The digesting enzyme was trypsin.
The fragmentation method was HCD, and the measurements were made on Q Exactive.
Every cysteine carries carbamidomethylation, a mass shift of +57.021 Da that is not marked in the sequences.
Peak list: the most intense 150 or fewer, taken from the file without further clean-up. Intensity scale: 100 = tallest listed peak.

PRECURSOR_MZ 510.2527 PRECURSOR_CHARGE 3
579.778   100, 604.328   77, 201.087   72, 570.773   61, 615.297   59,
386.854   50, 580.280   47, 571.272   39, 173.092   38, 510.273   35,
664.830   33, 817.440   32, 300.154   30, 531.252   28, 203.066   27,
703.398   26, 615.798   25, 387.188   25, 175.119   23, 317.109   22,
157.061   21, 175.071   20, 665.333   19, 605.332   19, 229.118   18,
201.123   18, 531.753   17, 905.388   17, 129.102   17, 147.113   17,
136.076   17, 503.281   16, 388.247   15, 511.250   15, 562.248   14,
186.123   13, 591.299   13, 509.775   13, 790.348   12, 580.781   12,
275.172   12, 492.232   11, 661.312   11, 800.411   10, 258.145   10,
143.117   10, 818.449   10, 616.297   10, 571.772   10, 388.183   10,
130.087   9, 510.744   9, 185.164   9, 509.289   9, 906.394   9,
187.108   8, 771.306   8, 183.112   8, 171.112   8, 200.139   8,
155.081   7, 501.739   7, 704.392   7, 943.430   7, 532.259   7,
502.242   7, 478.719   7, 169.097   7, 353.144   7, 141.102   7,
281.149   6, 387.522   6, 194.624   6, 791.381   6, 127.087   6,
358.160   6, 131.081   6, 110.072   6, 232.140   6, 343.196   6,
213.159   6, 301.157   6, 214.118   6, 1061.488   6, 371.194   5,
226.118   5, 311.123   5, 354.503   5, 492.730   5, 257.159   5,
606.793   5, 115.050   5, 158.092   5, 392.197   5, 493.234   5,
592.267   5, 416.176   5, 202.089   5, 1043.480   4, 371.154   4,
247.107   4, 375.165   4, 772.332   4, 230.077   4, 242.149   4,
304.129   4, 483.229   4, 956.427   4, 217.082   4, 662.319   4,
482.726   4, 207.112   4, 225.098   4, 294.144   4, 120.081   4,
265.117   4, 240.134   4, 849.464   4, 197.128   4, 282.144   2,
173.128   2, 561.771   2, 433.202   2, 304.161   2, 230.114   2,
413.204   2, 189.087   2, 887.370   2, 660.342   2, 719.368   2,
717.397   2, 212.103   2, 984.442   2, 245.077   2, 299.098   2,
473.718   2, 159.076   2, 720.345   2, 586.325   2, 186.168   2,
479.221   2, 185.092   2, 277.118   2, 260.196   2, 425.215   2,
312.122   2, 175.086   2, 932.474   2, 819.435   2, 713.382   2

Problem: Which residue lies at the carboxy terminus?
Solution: Arginine, symbol R.

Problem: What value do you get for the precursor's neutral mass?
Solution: 1527.736 Da, i.e. (m/z − 1.00728) × 3.

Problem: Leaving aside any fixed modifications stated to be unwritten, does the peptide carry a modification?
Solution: Yes. The peptide carries the following: deamidation on N12.

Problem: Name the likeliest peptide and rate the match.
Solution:
#1 AEVAPPSETSGN[+0.9840]GRR (0.90)

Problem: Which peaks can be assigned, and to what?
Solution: 175.119 is y1, 194.624 is y3²⁺, 482.726 is y9²⁺, 1061.488 is y10, 531.252 is y10²⁺, 579.778 is y11²⁺, 615.297 is y12²⁺, 664.830 is y13²⁺, 201.087 is b2, 300.154 is b3, 371.194 is b4, 158.092 is y1-NH3, 473.718 is y9-H2O²⁺, 1043.480 is y10-H2O, 570.773 is y11-H2O²⁺, 720.345 is y14-H2O²⁺, 282.144 is b3-H2O, 173.092 is a2, 343.196 is a4, 230.077 is int. GN[+0.9840]G, 317.109 is int. SGN[+0.9840]G, 202.089 is b2 M+1, 301.157 is b3 M+1, 483.229 is y9²⁺ M+1, 531.753 is y10²⁺ M+1, 532.259 is y10²⁺ M+2, 571.272 is y11-H2O²⁺ M+1, 571.772 is y11-H2O²⁺ M+2, 580.280 is y11²⁺ M+1, 580.781 is y11²⁺ M+2, 615.798 is y12²⁺ M+1, 616.297 is y12²⁺ M+2, 665.333 is y13²⁺ M+1

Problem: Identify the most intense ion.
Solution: Assignment for m/z 579.778: y11²⁺, i.e. the last 11 residues (PPSETSGNGRR), charge 2+.